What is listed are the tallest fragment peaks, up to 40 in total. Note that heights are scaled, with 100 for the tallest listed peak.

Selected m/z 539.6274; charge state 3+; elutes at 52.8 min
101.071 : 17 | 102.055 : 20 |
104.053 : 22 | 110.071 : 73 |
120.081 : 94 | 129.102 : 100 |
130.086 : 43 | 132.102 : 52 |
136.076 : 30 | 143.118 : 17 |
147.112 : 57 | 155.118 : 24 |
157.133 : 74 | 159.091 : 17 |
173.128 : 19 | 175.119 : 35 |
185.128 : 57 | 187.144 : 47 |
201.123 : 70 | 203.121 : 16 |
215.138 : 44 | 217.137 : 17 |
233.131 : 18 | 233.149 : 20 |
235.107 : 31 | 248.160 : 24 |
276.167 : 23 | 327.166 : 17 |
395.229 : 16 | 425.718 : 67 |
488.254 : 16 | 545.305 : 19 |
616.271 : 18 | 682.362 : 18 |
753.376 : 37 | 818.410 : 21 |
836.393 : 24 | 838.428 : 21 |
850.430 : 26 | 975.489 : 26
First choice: LAATTALHNSLEFTK
ID confidence: probable
Competing matches: n/a
Theoretical neutral mass: 1615.8570 Da | Error: +2.1 ppm | Intensity explained: 43% | Backbone bonds with an ion: 6 of 14 | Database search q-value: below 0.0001 | Taxon: Drosophila melanogaster | Stretches of unproven order: L1-A2, A3-L7, N9-E12
Fragment matches: 102.055 [imm. E], 110.071 [imm. H], 120.081 [imm. F], 129.102 [y1-H2O], 130.086 [y1-NH3], 147.112 [y1], 157.133 [a2], 185.128 [b2], 248.160 [y2], 395.229 [y3], 838.428 [y7], 975.489 [y8]

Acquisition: Organism(s): Drosophila melanogaster. Proteolysis: trypsin. MS/MS on Q Exactive, fragmentation by HCD.